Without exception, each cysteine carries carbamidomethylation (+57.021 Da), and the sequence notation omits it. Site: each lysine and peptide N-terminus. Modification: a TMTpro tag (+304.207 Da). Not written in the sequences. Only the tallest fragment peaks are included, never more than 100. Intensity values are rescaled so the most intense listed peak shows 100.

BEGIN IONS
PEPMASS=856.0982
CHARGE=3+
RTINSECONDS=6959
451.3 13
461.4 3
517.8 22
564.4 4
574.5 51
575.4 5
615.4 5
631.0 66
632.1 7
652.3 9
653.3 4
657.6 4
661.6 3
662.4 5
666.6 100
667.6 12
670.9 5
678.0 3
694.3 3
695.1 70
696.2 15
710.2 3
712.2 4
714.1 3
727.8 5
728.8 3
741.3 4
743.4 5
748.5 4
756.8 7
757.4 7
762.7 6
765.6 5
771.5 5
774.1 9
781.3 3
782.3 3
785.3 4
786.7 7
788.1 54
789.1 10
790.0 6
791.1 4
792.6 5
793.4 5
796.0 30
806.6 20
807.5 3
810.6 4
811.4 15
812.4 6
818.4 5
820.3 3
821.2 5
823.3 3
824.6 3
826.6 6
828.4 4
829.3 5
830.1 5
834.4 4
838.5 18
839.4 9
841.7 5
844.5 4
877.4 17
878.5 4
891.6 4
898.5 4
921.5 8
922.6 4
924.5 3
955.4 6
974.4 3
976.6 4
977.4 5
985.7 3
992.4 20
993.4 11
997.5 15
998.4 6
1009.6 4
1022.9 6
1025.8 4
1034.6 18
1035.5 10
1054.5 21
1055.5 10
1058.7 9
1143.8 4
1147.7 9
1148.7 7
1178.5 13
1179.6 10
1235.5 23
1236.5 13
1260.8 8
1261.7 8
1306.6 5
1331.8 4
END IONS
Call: EDLMAGIIIAGWDPQEGGQVY (0.90)
PTMs: only the fixed ones; Elemental formula: C109[13C]7H177N25[15N]2O36S; Precursor mass error: -0.7 ppm; Backbone bonds with an ion: 11 of 20; Taxon: Homo sapiens; Measured neutral mass: 2565.273 Da; Cleavage: one end was not made by the enzyme; Order taken from the database: E1-L3, A5-G6, P14-Q15, E16-Y21
Fragment annotation: 517.8 is b7++, 574.5 is b8++, 631.0 is b9++, 652.3 is y6, 653.3 is y6 iso1, 662.4 is b3, 666.6 is b10++, 695.1 is b11++, 788.1 is b12++, 793.4 is b4, 877.4 is y8, 878.5 is y8 iso1, 921.5 is b6, 922.6 is b6 iso1, 974.4 is y9-H2O, 992.4 is y9, 993.4 is y9 iso1, 1034.6 is b7, 1035.5 is b7 iso1, 1147.7 is b8, 1148.7 is b8 iso1, 1178.5 is y10, 1179.6 is y10 iso1, 1235.5 is y11, 1236.5 is y11 iso1, 1260.8 is b9, 1261.7 is b9 iso1, 1306.6 is y12, 1331.8 is b10

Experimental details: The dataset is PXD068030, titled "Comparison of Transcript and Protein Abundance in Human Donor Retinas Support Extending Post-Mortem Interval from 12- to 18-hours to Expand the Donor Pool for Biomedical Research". In terms of species, the sample is from Homo sapiens. Protease for the digest: trypsin. Fragmentation was carried out by CID, with Orbitrap Eclipse as the instrument. Expect fragment mass errors of up to 0.5 m/z.